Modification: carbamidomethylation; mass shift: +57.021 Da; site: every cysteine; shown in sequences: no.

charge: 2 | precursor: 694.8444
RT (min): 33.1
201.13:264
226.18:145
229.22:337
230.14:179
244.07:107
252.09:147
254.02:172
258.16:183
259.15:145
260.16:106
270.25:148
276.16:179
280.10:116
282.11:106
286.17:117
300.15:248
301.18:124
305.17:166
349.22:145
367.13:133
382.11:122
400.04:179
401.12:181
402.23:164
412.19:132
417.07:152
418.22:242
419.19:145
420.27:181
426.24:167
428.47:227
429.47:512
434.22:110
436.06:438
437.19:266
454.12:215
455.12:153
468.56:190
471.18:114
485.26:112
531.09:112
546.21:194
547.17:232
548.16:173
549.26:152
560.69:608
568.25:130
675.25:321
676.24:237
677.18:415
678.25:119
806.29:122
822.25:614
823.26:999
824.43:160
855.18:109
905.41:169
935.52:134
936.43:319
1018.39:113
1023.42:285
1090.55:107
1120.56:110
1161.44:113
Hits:
1. [-17.0265]-QASPSIFEENKR, firm
Modified residues: cyclisation to pyroglutamate on the N-terminus; Precursor error: +0.8 ppm; Bond coverage: 7 of 11; Species: Bacillus subtilis; Stretches of unproven order: Q1-S3, N10-R12
Peak annotations: 252.09 (b3-H2O); 286.17 (y2-NH3); 349.22 (b4-H2O); 367.13 (b4); 417.07 (y3); 426.24 (a5); 436.06 (b5-H2O); 454.12 (b5); 546.21 (y4); 560.69 (y9++); 675.25 (y5); 822.25 (y6); 935.52 (y7)

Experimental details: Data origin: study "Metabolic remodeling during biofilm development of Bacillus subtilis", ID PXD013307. This one is from Bacillus subtilis subsp. subtilis NCIB 3610 = ATCC 6051 = DSM 10. The digest was prepared with trypsin. Fragmentation used: HCD. Fragments were measured at unit resolution, so match them within 0.5 m/z.